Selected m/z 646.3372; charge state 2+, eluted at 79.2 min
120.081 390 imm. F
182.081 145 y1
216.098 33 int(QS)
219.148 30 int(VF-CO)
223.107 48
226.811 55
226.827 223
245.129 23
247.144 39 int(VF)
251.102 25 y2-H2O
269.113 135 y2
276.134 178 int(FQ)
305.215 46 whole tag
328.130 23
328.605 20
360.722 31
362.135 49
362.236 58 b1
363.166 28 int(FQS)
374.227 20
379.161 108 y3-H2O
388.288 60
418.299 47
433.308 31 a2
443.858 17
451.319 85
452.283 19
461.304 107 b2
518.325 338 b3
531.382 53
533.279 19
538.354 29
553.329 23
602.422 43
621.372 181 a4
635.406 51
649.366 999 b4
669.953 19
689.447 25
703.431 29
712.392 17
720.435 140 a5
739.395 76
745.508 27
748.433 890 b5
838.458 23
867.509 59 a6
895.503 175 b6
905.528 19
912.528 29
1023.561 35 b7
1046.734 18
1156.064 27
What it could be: {"(+304.21)-GVGMVFQSY": "99%"}
Modified residues: a TMTpro tag on the N-terminus; Theoretical neutral mass: 1290.6603 Da; Backbone bonds with an ion: 8 of 8; Observed mass: 1290.660 Da; Termini: one end was not made by the enzyme; Order taken from the database: none

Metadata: The protein sample was treated with trypsin for digestion. These spectra were measured on Orbitrap Fusion Lumos.